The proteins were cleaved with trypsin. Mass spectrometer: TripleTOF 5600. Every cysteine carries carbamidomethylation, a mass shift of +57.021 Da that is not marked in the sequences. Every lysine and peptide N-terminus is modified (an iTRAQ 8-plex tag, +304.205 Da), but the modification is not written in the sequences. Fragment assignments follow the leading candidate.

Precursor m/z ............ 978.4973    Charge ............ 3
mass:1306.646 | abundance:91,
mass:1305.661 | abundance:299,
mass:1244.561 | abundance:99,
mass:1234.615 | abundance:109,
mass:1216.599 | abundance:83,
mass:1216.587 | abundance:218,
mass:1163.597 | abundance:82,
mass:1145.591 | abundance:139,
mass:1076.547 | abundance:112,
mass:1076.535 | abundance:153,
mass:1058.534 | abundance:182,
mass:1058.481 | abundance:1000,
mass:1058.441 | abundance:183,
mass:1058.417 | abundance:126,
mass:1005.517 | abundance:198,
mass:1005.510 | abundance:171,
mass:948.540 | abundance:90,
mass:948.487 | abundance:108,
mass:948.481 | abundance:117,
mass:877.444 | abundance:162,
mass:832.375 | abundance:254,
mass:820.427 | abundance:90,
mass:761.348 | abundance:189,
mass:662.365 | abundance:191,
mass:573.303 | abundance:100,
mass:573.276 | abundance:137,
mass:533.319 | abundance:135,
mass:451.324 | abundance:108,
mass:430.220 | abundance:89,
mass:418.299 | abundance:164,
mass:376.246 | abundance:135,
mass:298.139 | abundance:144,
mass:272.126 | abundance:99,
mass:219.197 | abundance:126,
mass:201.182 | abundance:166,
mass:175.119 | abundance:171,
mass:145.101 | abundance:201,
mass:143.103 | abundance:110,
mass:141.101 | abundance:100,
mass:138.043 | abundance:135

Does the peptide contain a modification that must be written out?
Modifications to report: none.

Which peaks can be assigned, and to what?
| m/z | ion |
|---|---|
| 1058.48 | y10 |
| 1305.66 | b12 |
| 832.38 | y8 |
| 1005.52 | b8 |
| 662.37 | b3 |
| 761.35 | y7 |
| 1058.53 | b9-H2O |
| 175.12 | y1 |
| 418.30 | b1 |
| 877.44 | b6 |
| 298.14 | int. PEA |
| 1145.59 | b10-H2O |
| 533.32 | b2 |
| 1076.55 | b9 |
| 1234.62 | b11 |
| 948.49 | b7 |
| 1244.56 | y12 |
| 820.43 | b5 |
| 1216.60 | b11-H2O |
| 1163.60 | b10 |

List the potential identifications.
IDEASGAGASAAVGDLSVPEAPAESSDR
Chance of being right: 99%
Other possibilities: n/a

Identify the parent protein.
C3H1-type domain-containing protein (Ahy_B03g067091, A0A445A5N9), residues 583 to 610.